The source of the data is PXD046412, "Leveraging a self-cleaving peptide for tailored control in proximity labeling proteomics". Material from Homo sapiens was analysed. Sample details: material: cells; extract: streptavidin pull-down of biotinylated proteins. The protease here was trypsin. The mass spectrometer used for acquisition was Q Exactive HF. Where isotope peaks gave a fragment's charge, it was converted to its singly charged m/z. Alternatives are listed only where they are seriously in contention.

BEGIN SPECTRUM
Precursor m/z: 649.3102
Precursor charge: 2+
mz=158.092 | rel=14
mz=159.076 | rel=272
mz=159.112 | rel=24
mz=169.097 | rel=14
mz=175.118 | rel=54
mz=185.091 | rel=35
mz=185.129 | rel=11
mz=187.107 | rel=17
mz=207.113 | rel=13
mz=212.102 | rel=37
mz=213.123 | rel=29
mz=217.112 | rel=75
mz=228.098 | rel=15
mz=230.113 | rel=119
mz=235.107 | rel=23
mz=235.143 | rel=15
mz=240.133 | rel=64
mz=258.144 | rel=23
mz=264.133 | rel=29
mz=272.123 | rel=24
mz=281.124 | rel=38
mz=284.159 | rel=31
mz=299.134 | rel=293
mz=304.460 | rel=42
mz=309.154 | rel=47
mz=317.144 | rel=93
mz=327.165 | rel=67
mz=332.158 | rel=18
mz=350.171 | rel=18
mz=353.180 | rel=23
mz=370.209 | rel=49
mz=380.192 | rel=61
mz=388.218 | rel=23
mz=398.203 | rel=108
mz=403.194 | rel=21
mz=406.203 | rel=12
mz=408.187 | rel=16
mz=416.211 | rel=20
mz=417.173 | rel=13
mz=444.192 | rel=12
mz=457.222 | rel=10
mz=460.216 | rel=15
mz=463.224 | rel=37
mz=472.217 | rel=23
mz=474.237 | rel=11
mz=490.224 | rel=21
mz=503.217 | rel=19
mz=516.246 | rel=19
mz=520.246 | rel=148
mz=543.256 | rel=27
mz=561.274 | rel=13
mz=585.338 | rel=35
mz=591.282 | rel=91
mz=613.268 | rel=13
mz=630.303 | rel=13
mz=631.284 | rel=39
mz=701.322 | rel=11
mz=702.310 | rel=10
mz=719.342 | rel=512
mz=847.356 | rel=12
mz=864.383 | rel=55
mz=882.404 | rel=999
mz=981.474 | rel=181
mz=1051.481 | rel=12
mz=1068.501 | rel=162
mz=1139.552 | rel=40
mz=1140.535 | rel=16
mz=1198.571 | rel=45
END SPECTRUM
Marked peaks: y1 (175.118), y4 (406.203), y5 (463.224), y6 (520.246), y7 (591.282), y9 (719.342), y10 (882.404), y11 (981.474), y12 (1068.501), b2 (159.076), b3 (230.113), b4 (317.144), b5 (416.211), y1-NH3 (158.092), y6-NH3 (503.217), y9-NH3 (702.310), y12-NH3 (1051.481), b3-H2O (212.102), b4-H2O (299.134), b5-H2O (398.203), a5 (388.218), internal SV-CO (159.112), internal SV-H2O (169.097), internal SV (187.107), internal YA-CO (207.113), internal YA (235.107), internal ASV-H2O (240.133), internal ASV (258.144), internal SVY-H2O (332.158), internal SVY (350.171)
Top hit: SAASVYAGAGGSGSR (confidence 99%)
Mods: none | Cleavages seen: 10 of 14 | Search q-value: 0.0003 | Protein: Keratin, type I cytoskeletal 18 (KRT18, P05783) | Residues: 31-45 | Observed mass: 1296.606 Da | Termini: one end was not made by the enzyme